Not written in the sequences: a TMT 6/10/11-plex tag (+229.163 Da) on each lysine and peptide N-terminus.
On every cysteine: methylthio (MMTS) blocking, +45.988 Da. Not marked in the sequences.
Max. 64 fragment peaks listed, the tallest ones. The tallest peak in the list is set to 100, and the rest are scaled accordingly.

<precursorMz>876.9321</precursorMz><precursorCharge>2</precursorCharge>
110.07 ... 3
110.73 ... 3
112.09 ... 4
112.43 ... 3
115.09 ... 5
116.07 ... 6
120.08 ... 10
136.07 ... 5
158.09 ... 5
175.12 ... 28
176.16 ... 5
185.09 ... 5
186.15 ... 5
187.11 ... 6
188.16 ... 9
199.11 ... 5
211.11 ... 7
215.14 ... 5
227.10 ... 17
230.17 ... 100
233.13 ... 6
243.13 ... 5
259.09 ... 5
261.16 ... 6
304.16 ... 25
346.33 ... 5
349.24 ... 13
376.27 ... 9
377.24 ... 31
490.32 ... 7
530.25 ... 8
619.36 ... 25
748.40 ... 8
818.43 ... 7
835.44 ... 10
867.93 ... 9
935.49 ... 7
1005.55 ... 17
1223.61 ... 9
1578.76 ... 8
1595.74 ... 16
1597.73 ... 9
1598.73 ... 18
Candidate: FLEESVAMSPEER, probability 99%
PTMs: only the fixed ones | Theoretical neutral mass: 1751.8603 Da | Explained intensity: 73% | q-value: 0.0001 | Protein: Ubiquitin carboxyl-terminal hydrolase isozyme L3 (Uchl3, Q91Y78) | Residues: 122-134 | Species: Rattus norvegicus | Observed mass: 1751.850 Da | Order taken from the database: V6-A7, M8-S9, P10-E11
Peak labels:
110.07 ... 3 ?
110.73 ... 3 ?
112.09 ... 4 immonium R-NH3
112.43 ... 3 ?
115.09 ... 5 ?
116.07 ... 6 ?
120.08 ... 10 immonium F
136.07 ... 5 ?
158.09 ... 5 y1-NH3
175.12 ... 28 y1
176.16 ... 5 ?
185.09 ... 5 internal-SP
186.15 ... 5 ?
187.11 ... 6 internal-SV
188.16 ... 9 ?
199.11 ... 5 internal-PE-CO
211.11 ... 7 ?
215.14 ... 5 internal-LE-CO
227.10 ... 17 internal-PE
230.17 ... 100 whole tag
233.13 ... 6 ?
243.13 ... 5 internal-LE
259.09 ... 5 internal-EE
261.16 ... 6 ?
304.16 ... 25 y2
346.33 ... 5 ?
349.24 ... 13 a1
376.27 ... 9 ?
377.24 ... 31 b1
490.32 ... 7 b2
530.25 ... 8 y4
619.36 ... 25 b3
748.40 ... 8 b4
818.43 ... 7 ?
835.44 ... 10 b5
867.93 ... 9 precursor-H2O 2+
935.49 ... 7 ?
1005.55 ... 17 b7
1223.61 ... 9 b9
1578.76 ... 8 b12
1595.74 ... 16 ?
1597.73 ... 9 ?
1598.73 ... 18 ?

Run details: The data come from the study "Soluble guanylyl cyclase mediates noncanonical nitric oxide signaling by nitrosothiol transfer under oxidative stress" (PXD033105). Organisms in this study: Mus musculus and Rattus norvegicus. The protease here was trypsin. Instrument of acquisition: Q Exactive HF.